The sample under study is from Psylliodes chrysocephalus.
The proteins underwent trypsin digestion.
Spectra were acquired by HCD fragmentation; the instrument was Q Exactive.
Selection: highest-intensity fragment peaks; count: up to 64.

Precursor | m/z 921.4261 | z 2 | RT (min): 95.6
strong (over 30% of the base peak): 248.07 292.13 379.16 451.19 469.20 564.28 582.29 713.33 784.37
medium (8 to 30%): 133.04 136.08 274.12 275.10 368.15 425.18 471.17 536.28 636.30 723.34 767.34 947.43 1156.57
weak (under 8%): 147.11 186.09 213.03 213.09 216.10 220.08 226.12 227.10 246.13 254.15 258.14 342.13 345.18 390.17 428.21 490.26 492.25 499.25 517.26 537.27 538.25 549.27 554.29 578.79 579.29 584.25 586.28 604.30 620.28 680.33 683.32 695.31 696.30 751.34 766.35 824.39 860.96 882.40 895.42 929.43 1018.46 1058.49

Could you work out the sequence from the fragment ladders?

The precursor appears at m/z 921.4261 with charge 2+; its neutral mass is 1840.838 Da.

Series: y; read from: C-terminus; start: water plus a proton (19.018):
y2 292.13: +273.11 = a gap that could be C(+57.02) + L/I, or S + W
y3 379.16: +87.03 = S
y4 492.25: +113.09 = L/I
y5 549.27: +57.02 = G
y6 636.30: +87.03 = S
y7 723.34: +87.04 = S
y8 824.39: +101.05 = T
y9 895.42: +71.03 = A
y10 1058.49: +163.07 = Y
End of the y ladder to MH+: 783.35 = a stretch that the mass alone does not identify

b series, read from the N-terminus, starting from a proton (1.007):
b(n) 368.15: +367.14 = a stretch that the mass alone does not identify
b(n) 469.20: +101.05 = T
b(n) 582.29: +113.09 = L/I
b(n) 713.33: +131.04 = M
b(n) 784.37: +71.04 = A
b(n) 947.43: +163.06 = Y
b(n) 1018.46: +71.03 = A

Sequence with mass gaps: [gap 367.14]TLMAYATSSGLS[gap 273.11]. L stands for leucine or isoleucine, which have the same mass.

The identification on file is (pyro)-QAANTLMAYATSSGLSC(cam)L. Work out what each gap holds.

367.14 Da is (pyro)-QAAN, whose residues add up to 367.149.
273.11 Da is C(cam)L, whose residues add up to 273.115.
Calculated mass 1840.834 Da; observed 1840.838 Da.

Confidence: 0.99
Annotation: 133.04: immonium C(cam), 136.08: immonium Y, 186.09: AN internal, 216.10: NT internal, 220.08: SC(cam)-CO internal, 226.12: a3, 248.07: SC(cam) internal, 258.14: SGL internal, 274.12: y2-H2O, 292.13: y2, 345.18: SSGL internal, 368.15: b4, 379.16: y3, 451.19: b5-H2O, 469.20: b5, 492.25: y4, 549.27: y5, 554.29: a6, 564.28: b6-H2O, 582.29: b6, 636.30: y6, 695.31: b7-H2O, 696.30: b7-NH3, 713.33: b7, 723.34: y7, 766.35: b8-H2O, 767.34: b8-NH3, 784.37: b8, 824.39: y8, 895.42: y9, 947.43: b9, 1018.46: b10, 1058.49: y10